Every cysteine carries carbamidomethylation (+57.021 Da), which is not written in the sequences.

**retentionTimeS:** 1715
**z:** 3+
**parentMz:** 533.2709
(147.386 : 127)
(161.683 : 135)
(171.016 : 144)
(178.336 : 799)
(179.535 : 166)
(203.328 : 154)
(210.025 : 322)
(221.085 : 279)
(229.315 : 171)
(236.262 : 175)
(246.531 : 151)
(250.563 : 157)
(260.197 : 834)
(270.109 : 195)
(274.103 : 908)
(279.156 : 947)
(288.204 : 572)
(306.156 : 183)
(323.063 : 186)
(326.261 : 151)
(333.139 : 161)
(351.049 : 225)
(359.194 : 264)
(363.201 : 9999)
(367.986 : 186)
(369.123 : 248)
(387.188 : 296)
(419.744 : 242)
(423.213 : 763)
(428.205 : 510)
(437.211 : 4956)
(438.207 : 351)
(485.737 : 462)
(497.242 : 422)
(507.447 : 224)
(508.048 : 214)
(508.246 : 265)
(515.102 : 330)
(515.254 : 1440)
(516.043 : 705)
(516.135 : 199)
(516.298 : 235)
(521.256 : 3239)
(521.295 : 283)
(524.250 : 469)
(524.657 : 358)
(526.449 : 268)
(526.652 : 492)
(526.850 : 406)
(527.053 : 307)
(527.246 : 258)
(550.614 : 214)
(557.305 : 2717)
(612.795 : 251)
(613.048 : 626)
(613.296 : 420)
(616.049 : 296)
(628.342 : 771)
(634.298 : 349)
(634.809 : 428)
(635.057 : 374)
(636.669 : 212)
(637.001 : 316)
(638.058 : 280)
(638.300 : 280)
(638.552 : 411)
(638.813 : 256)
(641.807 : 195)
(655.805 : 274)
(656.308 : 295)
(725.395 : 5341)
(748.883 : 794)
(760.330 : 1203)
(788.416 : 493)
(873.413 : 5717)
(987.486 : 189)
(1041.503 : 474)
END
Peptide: IRDEMDIPAPGDIR, 90%
Modifications: none; Elemental formula: C67H112N20O23S; Mass error: -1.3 ppm; Explained intensity: 65%; Bond coverage: 5 of 13; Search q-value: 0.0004; Measured neutral mass: 1596.791 Da; Residues the ladder does not order: I1-D6, P10-D12, I13-R14
Marked peaks: [(270.109, "PGD internal"), (279.156, "y5++"), (288.204, "y2"), (363.201, "y7++"), (419.744, "y8++"), (428.205, "b7-H2O++"), (437.211, "b7++"), (485.737, "b8++"), (521.256, "b9++"), (557.305, "y5"), (628.342, "y6"), (655.805, "b12++"), (656.308, "b12++ M+1"), (725.395, "y7"), (760.330, "b6"), (873.413, "b7"), (1041.503, "b9")]

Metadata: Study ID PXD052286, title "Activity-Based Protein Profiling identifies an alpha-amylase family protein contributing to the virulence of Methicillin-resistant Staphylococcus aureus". This sample is of Staphylococcus aureus origin. Sample details: strain: USA300 JE2; material: cells; medium: tryptic soy agar with 100 mM MgCl2; time: 24 h growth; extract: streptavidin enrichment of probe-labelled proteins. The protein sample was treated with trypsin for digestion. Which instrument and fragmentation? LTQ Orbitrap and CID.